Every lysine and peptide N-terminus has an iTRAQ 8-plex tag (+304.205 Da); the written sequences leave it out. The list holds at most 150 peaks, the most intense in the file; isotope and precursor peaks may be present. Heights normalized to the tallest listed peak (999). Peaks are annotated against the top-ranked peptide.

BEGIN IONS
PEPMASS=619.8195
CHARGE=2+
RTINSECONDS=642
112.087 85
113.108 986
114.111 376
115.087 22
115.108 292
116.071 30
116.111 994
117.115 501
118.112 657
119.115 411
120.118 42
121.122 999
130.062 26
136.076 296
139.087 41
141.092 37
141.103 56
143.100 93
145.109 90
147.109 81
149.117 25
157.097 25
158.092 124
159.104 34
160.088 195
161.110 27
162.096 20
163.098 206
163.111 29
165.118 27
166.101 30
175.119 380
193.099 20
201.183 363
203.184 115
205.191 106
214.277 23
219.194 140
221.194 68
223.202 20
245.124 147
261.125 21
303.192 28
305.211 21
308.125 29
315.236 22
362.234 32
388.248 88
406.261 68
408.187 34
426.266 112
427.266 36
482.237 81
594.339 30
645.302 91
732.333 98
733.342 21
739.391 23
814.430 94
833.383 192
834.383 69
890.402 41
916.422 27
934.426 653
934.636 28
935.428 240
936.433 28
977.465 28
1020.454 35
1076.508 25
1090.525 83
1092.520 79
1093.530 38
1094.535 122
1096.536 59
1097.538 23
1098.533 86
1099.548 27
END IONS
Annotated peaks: y_1 (175.119), y_4 (482.237), y_5 (645.302), y_6 (732.333), y_7 (833.383), b_1 (406.261), b_3 (594.339), b_5 (814.430), y_1-NH3 (158.092), y_2-NH3 (245.124), y_3-NH3 (408.187), b_4-H2O (739.391), SYG internal (308.125), imm R-NH3 (112.087), imm Y (136.076), intact tag (305.211), reporter ion (113.108), reporter ion (114.111), reporter ion (115.108), reporter ion (116.111), reporter ion (117.115), reporter ion (118.112), reporter ion (119.115), reporter ion (120.118), reporter ion (121.122), y_6 isotope (733.342), y_7 isotope (834.383)
Best match: TTSYGYSR - 99%
Precursor error: -0.1 ppm
Share of listed intensity explained: 65%
Cleavages seen: 6 of 7
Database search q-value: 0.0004
Protein: Neurofilament medium chain a (A0A3Q1HS12)
Position in protein: 20-27
Species: Acanthochromis polyacanthus
Measured neutral mass: 1237.624 Da
Order taken from the database: Y6-S7

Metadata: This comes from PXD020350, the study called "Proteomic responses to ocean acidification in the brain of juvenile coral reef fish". Organism: Acanthochromis polyacanthus. Conditions of this sample: material: whole brain; time: juvenile, 5 weeks old; extract: protein, tryptic peptides, SCX fractionated; mixed channels: control and elevated CO2 (short-term, long-term, inter-generational) for sensitive and tolerant parental phenotypes. The proteins underwent trypsin digestion. Instrument | Q Exactive HF.